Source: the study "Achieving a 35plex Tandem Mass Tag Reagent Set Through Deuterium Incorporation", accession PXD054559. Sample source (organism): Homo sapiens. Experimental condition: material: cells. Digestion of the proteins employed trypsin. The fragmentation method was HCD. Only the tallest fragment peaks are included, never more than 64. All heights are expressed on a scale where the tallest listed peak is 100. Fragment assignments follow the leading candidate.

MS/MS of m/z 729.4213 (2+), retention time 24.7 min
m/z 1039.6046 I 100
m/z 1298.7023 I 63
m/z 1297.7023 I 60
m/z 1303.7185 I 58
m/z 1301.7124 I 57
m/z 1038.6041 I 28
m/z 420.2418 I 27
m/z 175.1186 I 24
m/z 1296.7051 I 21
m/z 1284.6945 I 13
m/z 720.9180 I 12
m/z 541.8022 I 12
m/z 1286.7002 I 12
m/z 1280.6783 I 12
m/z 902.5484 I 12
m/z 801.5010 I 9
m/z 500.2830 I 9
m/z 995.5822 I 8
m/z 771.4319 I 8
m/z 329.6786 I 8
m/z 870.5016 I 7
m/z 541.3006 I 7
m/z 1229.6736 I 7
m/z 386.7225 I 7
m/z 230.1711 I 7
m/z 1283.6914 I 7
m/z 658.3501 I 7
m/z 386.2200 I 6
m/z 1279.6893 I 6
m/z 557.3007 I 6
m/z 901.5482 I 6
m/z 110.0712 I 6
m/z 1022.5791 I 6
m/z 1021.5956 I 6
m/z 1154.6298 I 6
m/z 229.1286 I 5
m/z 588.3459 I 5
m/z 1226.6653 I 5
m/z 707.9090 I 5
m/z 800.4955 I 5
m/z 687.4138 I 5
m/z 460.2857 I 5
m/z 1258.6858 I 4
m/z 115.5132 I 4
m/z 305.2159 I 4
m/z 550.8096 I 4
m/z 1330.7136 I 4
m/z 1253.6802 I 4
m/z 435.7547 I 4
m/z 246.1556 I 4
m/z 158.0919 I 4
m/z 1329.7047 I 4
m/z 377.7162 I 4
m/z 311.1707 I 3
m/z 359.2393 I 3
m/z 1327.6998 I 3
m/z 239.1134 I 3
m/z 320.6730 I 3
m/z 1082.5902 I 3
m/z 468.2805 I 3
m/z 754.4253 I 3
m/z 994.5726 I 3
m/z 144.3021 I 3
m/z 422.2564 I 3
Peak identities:
y1 +R	175.12
y2 +A	246.16
y3 +I	359.24
y4 +T	460.29
y5 +Q	588.35
y6 +V	687.41
y7 +L	800.50
y8 +T	901.55
y9 +H	1038.60
b1 +[TMTpro]-D	420.24
b2 +H	557.30
b3 +T	658.35
b4 +L	771.43
b5 +V	870.50
b5^2+	435.75
y1-NH3	158.09
y2-NH3	229.13
b7-NH3	1082.59
b7-H2O^2+	541.30
precursor-NH3^2+	720.92
imm(H)	110.07
cleaved tag	305.22
Candidate sequences:
#1 [TMTpro]-DHTLVQTIAR	confident
PTMs: a TMTpro tag on the N-terminus
Monoisotopic mass: 1456.8323 Da
Protein match: Ribosomal RNA processing protein 1 homolog B (RRP1B, Q14684)
Protein positions: 205-214
Species: Homo sapiens
Residues the ladder does not order: none